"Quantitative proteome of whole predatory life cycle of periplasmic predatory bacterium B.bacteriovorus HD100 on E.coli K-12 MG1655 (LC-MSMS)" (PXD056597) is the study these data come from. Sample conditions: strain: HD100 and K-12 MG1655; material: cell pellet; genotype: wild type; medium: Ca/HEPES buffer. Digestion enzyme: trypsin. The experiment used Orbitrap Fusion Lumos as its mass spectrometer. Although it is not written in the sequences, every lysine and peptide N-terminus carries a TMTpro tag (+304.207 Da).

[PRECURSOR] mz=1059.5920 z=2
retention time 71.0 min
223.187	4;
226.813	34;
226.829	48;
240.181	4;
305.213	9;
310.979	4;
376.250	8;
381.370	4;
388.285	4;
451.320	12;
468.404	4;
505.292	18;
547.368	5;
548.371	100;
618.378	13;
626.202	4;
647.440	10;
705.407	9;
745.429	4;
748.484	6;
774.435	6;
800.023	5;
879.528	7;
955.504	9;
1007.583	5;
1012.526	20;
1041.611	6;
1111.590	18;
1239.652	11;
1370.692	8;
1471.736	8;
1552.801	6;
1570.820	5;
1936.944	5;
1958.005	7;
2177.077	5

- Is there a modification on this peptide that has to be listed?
  The answer is no.

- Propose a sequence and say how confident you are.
  AEISSYGVQMTVPK
ID confidence: 0.99

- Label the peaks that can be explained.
  305.213 whole tag | 376.250 b1 | 451.320 y1 | 505.292 b2 | 548.371 y2 | 618.378 b3 | 647.440 y3 | 705.407 b4 | 748.484 y4 | 774.435 b5-H2O | 879.528 y5 | 955.504 b6 | 1007.583 y6 | 1012.526 b7 | 1111.590 b8 | 1239.652 b9 | 1370.692 b10 | 1471.736 b11 | 1552.801 b12-H2O | 1570.820 b12